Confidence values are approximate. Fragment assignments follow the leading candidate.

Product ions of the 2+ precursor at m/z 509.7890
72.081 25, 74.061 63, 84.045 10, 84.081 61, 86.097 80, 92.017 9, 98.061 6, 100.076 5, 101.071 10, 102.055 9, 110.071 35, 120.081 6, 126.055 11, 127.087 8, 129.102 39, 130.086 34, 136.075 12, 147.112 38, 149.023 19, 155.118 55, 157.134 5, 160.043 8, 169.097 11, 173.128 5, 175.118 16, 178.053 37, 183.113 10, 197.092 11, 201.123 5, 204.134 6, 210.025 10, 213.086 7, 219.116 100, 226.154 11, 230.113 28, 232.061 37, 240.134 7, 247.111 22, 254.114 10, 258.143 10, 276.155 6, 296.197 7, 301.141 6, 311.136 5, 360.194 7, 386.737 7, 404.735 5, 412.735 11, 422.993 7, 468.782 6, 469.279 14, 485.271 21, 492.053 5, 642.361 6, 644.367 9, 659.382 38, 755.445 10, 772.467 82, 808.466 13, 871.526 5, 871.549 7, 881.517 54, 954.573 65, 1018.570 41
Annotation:
m/z 147.112: y1
m/z 276.155: y2
m/z 659.382: y5
m/z 772.467: y6
m/z 386.737: y6++
m/z 871.526: y7
m/z 247.111: b2
m/z 360.194: b3
m/z 129.102: y1-H2O
m/z 130.086: y1-NH3
m/z 258.143: y2-H2O
m/z 642.361: y5-NH3
m/z 755.445: y6-NH3
m/z 183.113: b2-CH4SO
m/z 296.197: b3-CH4SO
m/z 808.466: b7-CH4SO
m/z 219.116: a2
m/z 1018.570: prec
m/z 72.081: immonium V
m/z 84.045: immonium E-H2O
m/z 84.081: immonium K-NH3
m/z 86.097: immonium L/I
m/z 102.055: immonium E
ID: M(ox)VINRLEK
ID confidence: 0.99
PTMs: oxidation on M1
Precursor mass error: -0.6 ppm
Bonds covered: 5 of 7
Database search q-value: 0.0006

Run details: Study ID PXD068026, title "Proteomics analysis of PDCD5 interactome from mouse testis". Sample from Mus musculus. Sample details: material: testis; genotype: wild type; extract: PDCD5 immunoprecipitate. The peptides come from proteins digested with trypsin. The data come from Q Exactive Plus. Note that fragments of known charge are reported as if singly charged.